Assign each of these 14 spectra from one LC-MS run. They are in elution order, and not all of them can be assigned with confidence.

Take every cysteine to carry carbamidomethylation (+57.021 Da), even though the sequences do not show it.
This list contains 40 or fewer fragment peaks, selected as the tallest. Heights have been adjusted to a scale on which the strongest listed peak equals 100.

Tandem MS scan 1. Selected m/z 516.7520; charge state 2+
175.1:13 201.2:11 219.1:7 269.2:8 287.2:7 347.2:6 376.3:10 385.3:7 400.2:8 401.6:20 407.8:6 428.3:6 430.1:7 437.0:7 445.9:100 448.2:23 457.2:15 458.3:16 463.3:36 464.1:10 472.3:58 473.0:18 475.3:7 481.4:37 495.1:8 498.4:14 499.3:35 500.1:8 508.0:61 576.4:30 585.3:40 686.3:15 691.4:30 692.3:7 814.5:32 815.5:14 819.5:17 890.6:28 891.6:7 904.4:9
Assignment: AANKEATQEA (confidence 0.99)
Modifications: none; Calculated mass: 1031.4884 Da; Cleavages seen: 6 of 9
Fragment annotation:
219.1: y2
347.2: y3
385.3: b4
407.8: b8(2+)
430.1: y4-H2O
445.9: y8(2+)
448.2: y4
472.3: b9(2+) or y9-H2O(2+)
481.4: y9(2+)
508.0: precursor-H2O(2+)
585.3: b6
686.3: b7
814.5: b8
815.5: b8 isotope
890.6: y8
891.6: y8 isotope

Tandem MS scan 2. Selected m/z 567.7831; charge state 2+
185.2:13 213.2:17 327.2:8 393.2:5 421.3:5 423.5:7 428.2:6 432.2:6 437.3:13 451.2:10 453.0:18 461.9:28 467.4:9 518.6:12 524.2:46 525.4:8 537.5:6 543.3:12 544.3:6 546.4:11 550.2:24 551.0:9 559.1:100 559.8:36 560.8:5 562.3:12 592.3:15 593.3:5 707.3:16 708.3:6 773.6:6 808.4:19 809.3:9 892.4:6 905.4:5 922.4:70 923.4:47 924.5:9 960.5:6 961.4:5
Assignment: VINTN[Deamidated]CSAVR (confidence 0.99)
Modifications: deamidation on N5; Calculated mass: 1133.5499 Da; Cleavages seen: 7 of 9
Fragment annotation:
185.2: a2
213.2: b2
327.2: b3
428.2: b4
432.2: y4
461.9: y8(2+)
518.6: y9(2+)
543.3: b5
559.1: precursor-H2O(2+)
592.3: y5
593.3: y5 isotope
707.3: y6
708.3: y6 isotope
808.4: y7
809.3: y7 isotope
905.4: y8-NH3
922.4: y8
923.4: y8 isotope
960.5: b9

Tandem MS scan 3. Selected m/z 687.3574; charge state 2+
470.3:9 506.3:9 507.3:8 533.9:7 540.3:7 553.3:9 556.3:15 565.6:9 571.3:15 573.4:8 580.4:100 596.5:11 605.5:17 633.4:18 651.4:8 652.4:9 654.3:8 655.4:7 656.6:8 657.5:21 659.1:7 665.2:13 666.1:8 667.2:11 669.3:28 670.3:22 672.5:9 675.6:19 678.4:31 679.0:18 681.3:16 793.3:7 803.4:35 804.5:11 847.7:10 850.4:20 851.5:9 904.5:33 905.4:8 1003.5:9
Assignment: VEAAVTPAEPYAR (confidence 0.90)
Modifications: none; Calculated mass: 1372.6987 Da; Cleavages seen: 5 of 12
Fragment annotation:
470.3: b5
506.3: y4
553.3: b6-H2O
571.3: b6
573.4: y11(2+)
678.4: precursor-H2O(2+)
803.4: y7
804.5: y7 isotope
850.4: b9-H2O
851.5: b9-H2O isotope
904.5: y8
905.4: y8 isotope
1003.5: y9

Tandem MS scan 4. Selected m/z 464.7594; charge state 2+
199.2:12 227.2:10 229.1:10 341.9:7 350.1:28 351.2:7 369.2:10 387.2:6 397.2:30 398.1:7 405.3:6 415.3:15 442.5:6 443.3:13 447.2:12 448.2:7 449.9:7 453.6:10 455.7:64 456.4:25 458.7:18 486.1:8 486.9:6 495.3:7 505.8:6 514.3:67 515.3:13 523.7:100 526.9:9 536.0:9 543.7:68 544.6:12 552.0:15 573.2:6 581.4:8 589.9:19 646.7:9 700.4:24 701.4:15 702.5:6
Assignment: LDSVPELR (confidence 0.25); else anything else (confidence 0.75)
Fragment annotation:
229.1: b2
387.2: a4
397.2: b4-H2O
398.1: b4-H2O isotope
415.3: b4
455.7: precursor-H2O(2+)
514.3: y4
515.3: y4 isotope
700.4: y6

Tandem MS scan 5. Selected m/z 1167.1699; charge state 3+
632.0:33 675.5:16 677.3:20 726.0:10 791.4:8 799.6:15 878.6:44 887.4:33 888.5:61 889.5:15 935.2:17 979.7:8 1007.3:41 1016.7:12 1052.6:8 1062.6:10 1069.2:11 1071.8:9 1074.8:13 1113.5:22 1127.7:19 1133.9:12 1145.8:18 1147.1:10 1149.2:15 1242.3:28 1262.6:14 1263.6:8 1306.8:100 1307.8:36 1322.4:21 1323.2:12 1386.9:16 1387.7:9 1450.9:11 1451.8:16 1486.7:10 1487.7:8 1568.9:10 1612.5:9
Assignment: FESSM[Oxidation]EECGGDLQGSIGTFTSPNYPNPNPHGR via the M+1 peak (confidence 0.75); else FESSM[Oxidation]EECGGDLQ[Deamidated]GSIGTFTSPNYPNPNPHGR (confidence 0.10); else anything else (confidence 0.15)
A deamidated peptide is hard to tell from a heavier isotope of the unmodified one.
Fragment annotation for the leading candidate:
632.0: y11(2+)
675.5: y12(2+)
677.3: y6
726.0: y13(2+)
791.4: y7
799.6: y14(2+)
878.6: y16(2+)
888.5: y8
889.5: y8 isotope
935.2: y17(2+)
1007.3: y19(2+)
1127.7: y21(2+)
1242.3: y24(2+)
1262.6: y11
1263.6: y11 isotope
1322.4: y25(2+)
1386.9: y26(2+)
1486.7: b13
1487.7: b13 isotope
1612.5: b15-H2O

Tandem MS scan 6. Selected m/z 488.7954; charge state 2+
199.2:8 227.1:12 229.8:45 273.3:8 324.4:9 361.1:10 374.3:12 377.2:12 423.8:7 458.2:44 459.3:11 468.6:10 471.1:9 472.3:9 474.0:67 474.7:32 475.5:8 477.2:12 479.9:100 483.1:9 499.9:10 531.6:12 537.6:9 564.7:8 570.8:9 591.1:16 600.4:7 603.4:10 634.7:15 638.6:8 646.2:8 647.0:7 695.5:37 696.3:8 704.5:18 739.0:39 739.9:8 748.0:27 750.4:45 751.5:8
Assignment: no peptide assigned

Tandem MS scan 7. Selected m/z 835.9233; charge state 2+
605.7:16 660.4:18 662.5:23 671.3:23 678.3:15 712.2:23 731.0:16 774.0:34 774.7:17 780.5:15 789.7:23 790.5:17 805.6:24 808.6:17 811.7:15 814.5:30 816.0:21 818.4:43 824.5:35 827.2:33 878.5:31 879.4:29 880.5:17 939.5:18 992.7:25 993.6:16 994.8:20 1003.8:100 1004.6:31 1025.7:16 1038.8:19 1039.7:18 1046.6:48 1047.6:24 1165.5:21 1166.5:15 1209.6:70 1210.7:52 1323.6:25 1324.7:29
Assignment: TFVNPSFSLTSN[Deamidated]LSR (confidence 0.90)
Modifications: deamidation on N12; Calculated mass: 1669.8312 Da; Cleavages seen: 6 of 14
Fragment annotation:
660.4: y6-H2O
662.5: y12(2+)
678.3: y6
712.2: y13(2+)
827.2: precursor-H2O(2+)
878.5: y8
1025.7: y9
1209.6: y11
1210.7: y11 isotope
1323.6: y12

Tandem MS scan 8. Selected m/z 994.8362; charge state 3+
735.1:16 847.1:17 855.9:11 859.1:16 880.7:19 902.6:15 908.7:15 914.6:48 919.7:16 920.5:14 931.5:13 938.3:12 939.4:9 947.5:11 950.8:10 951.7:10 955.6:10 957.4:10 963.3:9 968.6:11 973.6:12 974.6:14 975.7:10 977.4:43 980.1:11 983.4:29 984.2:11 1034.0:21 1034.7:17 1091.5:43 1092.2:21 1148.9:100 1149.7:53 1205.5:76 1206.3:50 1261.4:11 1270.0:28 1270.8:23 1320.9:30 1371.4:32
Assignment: ELTTEIDNNIEQ[Deamidated]ISSYKSEITELRR (confidence 0.30); else anything else (confidence 0.70)
Fragment annotation:
735.1: y12(2+)
847.1: y21(3+) or y14-H2O(2+)
855.9: y14(2+)
880.7: y22(3+)
920.5: y15(2+)
977.4: y16(2+)
1034.0: b18(2+) or y17(2+)
1091.5: y18(2+)
1148.9: y19(2+)
1205.5: b21(2+) or y20(2+)
1270.0: b22(2+) or y21(2+)

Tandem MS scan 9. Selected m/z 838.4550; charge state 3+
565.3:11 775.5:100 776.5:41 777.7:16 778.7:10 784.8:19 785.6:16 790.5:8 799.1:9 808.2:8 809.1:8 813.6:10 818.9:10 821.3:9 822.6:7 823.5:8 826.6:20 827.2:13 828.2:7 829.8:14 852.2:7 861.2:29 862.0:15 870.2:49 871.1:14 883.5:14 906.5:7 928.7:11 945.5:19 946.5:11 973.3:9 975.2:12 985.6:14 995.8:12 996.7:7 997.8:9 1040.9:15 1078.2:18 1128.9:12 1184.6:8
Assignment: GGSIKPMLVLASGDNQGIPIMSSIK (confidence 0.90)
Modifications: none; Calculated mass: 2512.3393 Da; Cleavages seen: 7 of 24
Fragment annotation:
565.3: y5
775.5: y7
776.5: y7 isotope
784.8: b16(2+)
813.6: b17(2+)
861.2: b18-H2O(2+)
870.2: b18(2+)
883.5: b9
945.5: y9
946.5: y9 isotope
975.2: b20(2+)
996.7: b10
1040.9: b21(2+)

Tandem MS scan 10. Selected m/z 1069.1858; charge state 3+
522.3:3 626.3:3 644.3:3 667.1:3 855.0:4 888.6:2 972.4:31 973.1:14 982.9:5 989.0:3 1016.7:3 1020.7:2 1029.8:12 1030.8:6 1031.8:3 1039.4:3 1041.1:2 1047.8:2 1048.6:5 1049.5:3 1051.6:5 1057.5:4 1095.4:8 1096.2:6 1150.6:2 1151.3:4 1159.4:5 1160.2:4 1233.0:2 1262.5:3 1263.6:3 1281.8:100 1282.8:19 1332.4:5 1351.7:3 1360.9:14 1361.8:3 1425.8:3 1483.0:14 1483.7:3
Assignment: LQDEGTPFQ[Deamidated]MDPETGLITVREPLDFEAR (confidence 0.30); else anything else (confidence 0.70)
Fragment annotation:
522.3: y4
626.3: b6-H2O
644.3: b6
667.1: y11(2+)
972.4: y17(2+)
1029.8: y18(2+)
1095.4: y19(2+)
1263.6: b11
1281.8: y22(2+)
1332.4: y23(2+)
1360.9: y24(2+)
1483.0: y26(2+)

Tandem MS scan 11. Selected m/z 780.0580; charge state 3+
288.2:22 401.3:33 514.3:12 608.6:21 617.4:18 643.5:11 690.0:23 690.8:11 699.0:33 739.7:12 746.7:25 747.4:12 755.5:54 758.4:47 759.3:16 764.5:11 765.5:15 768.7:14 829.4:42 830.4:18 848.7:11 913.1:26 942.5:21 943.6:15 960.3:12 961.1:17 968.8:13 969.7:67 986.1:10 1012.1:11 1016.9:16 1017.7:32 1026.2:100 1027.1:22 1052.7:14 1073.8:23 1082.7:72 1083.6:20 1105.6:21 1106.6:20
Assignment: NETHATYSN[Deamidated]TLYLADEIIIR (confidence 0.45); else N[Deamidated]ETHATYSNTLYLADEIIIR (confidence 0.40); else anything else (confidence 0.15)
The site of the modification is ambiguous.
Fragment annotation for the leading candidate:
288.2: y2
401.3: y3
514.3: y4
617.4: b11(2+)
690.0: b12-H2O(2+)
699.0: b12(2+)
755.5: b13(2+)
758.4: y6
759.3: y6 isotope
829.4: y7
830.4: y7 isotope
848.7: b15(2+)
913.1: b16(2+)
942.5: y8
943.6: y8 isotope
969.7: b17(2+)
1026.2: b18(2+)
1082.7: b19(2+)
1105.6: y9

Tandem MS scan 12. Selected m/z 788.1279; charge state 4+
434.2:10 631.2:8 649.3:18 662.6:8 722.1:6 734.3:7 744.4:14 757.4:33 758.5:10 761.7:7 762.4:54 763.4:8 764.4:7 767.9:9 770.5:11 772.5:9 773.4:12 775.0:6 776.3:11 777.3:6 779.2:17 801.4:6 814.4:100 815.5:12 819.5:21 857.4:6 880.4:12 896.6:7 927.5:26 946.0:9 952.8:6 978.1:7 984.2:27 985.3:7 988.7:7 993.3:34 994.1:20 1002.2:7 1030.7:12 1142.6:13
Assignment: AVIFFGDQEHPN[Deamidated]VTEFAVGPLPGPCYMR (confidence 0.40); else AVIFFGDQ[Deamidated]EHPNVTEFAVGPLPGPCYMR (confidence 0.15); else anything else (confidence 0.45)
The site of the modification is ambiguous.
Fragment annotation for the leading candidate:
779.2: b14(2+)
880.4: y7
946.0: y17-H2O(2+)
952.8: b17(2+)
993.3: y8
1002.2: b18(2+)
1030.7: b19(2+)

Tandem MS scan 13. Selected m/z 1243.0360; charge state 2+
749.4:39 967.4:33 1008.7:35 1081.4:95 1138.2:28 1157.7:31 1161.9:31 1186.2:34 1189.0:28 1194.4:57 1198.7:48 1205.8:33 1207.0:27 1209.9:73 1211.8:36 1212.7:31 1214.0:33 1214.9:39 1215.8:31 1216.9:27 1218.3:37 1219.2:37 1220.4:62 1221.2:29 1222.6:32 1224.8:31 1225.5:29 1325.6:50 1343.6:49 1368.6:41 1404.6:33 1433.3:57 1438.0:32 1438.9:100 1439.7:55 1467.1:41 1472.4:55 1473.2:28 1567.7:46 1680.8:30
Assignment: IYYSDYLNQMINSMAEDGSN[Deamidated]R (confidence 0.80); else anything else (confidence 0.20)
Fragment annotation:
749.4: y7
967.4: y9
1081.4: y10
1194.4: y11
1325.6: y12
1404.6: b11
1567.7: y14
1680.8: y15

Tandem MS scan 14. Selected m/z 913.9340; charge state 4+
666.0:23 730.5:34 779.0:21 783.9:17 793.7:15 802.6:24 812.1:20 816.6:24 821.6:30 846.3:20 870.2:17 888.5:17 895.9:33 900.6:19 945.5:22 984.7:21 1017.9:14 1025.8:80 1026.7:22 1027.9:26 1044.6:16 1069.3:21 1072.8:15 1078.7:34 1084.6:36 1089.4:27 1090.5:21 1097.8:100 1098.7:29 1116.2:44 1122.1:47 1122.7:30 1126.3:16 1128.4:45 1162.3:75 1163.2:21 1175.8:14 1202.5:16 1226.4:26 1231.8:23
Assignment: unknown

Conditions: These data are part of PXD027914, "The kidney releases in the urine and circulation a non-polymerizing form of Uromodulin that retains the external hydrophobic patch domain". Organism: Homo sapiens. The protease here was trypsin. Ions fragmented via CID. Fragment tolerance: 0.5 m/z.